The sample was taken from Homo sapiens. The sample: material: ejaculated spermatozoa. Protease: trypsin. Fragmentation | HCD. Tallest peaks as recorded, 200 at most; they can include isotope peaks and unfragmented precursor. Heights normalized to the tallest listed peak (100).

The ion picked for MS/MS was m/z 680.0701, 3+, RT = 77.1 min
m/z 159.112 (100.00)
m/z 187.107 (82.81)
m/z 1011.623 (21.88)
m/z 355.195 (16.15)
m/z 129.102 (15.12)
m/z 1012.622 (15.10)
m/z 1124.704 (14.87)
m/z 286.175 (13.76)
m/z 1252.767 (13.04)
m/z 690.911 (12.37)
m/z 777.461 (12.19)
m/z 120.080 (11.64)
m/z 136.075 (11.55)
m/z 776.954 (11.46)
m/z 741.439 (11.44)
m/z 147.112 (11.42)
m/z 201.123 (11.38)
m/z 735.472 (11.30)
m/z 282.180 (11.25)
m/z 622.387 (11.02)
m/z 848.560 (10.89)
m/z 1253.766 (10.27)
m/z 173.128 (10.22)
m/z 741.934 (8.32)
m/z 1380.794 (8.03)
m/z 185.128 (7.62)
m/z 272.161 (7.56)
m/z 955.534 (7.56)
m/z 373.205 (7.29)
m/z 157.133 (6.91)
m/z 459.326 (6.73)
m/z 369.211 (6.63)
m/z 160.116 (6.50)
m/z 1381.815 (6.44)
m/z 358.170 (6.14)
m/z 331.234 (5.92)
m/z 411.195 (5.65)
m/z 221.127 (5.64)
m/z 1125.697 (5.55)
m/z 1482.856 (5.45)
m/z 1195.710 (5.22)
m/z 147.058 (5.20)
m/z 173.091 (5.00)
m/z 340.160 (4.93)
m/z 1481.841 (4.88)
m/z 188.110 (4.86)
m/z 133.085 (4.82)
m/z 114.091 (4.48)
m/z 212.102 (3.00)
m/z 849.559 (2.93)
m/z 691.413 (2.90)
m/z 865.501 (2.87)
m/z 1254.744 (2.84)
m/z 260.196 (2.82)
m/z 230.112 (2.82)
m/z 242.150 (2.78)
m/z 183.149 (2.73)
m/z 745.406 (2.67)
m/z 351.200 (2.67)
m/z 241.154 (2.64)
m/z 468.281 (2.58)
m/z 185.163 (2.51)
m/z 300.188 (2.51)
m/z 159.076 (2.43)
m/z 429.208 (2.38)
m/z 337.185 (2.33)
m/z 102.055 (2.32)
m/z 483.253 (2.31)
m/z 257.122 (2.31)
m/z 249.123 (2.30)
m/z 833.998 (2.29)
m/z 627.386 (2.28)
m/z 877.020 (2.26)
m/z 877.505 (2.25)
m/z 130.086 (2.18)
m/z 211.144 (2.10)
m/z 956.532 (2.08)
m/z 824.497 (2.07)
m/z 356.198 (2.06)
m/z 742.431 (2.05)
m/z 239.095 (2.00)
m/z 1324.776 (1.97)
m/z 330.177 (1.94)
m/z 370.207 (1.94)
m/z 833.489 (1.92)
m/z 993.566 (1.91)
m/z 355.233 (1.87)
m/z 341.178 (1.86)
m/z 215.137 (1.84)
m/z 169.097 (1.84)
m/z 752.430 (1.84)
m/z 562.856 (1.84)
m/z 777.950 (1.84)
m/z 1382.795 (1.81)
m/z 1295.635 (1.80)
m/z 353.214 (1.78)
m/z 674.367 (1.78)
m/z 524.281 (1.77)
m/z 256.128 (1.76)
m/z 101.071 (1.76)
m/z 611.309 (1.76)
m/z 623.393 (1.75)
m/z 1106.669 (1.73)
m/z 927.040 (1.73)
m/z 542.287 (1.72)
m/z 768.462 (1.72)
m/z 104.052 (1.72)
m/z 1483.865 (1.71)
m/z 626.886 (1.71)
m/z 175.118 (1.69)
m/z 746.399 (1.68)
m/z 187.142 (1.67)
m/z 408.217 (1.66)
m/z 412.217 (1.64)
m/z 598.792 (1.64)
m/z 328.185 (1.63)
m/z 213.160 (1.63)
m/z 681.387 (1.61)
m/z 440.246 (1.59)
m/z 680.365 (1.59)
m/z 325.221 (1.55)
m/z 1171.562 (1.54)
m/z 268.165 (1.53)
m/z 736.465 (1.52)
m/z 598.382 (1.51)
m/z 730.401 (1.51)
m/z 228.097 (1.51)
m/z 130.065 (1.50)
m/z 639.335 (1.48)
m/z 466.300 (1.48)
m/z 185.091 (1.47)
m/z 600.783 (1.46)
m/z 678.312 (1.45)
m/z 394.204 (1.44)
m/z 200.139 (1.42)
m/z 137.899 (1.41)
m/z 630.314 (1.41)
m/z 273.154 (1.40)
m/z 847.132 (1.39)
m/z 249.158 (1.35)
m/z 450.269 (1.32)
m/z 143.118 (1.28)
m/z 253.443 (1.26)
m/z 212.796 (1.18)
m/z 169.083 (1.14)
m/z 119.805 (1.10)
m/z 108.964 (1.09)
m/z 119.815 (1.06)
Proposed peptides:
1. SVVSLATGAGAIYLLYKAIK	99%
Calculated monoisotopic mass: 2037.1874 Da
Share of listed intensity explained: 71%
Neutral mass: 2037.188 Da
Assignments: 147.11 (y1 +K), 260.20 (y2 +I), 331.23 (y3 +A), 459.33 (y4 +K), 622.39 (y5 +Y), 735.47 (y6 +L), 848.56 (y7 +L), 1011.62 (y8 +Y), 1124.70 (y9 +I), 562.86 (y9^2+), 598.38 (y10^2+ +A), 1252.77 (y11 +G), 626.89 (y11^2+), 690.91 (y13^2+ +GA), 1481.84 (y14 +T), 741.44 (y14^2+), 776.95 (y15^2+ +A), 833.49 (y16^2+ +L), 877.02 (y17^2+ +S), 187.11 (b2 +SV), 286.18 (b3 +V), 373.21 (b4 +S), 129.10 (y1-H2O), 130.09 (y1-NH3), 824.50 (y16-H2O^2+), 169.10 (b2-H2O), 268.17 (b3-H2O), 355.20 (b4-H2O), 468.28 (b5-H2O), 159.11 (a2), 157.13 (internal-LA-CO), 159.08 (internal-TG), 173.09 (internal-AT), 173.13 (internal-SL-CO), 185.13 (internal-LA), 200.14 (internal-KA), 201.12 (internal-SL), 212.10 (internal-ATG-H2O), 230.11 (internal-ATG), 242.15 (internal-GAI), 257.12 (internal-GAGA), 272.16 (internal-SLA), 282.18 (internal-VSL-H2O), 300.19 (internal-VSL), 136.08 (imm(Y)), 160.12 (a2 isotope), 188.11 (b2 isotope), 356.20 (b4-H2O isotope), 623.39 (y5 isotope), 627.39 (y11^2+ isotope), 691.41 (y13^2+ isotope), 777.46 (y15^2+ isotope), 834.00 (y16^2+ isotope), 849.56 (y7 isotope), 1012.62 (y8 isotope), 1253.77 (y11 isotope), 1482.86 (y14 isotope), 1483.87 (y14 2nd isotope)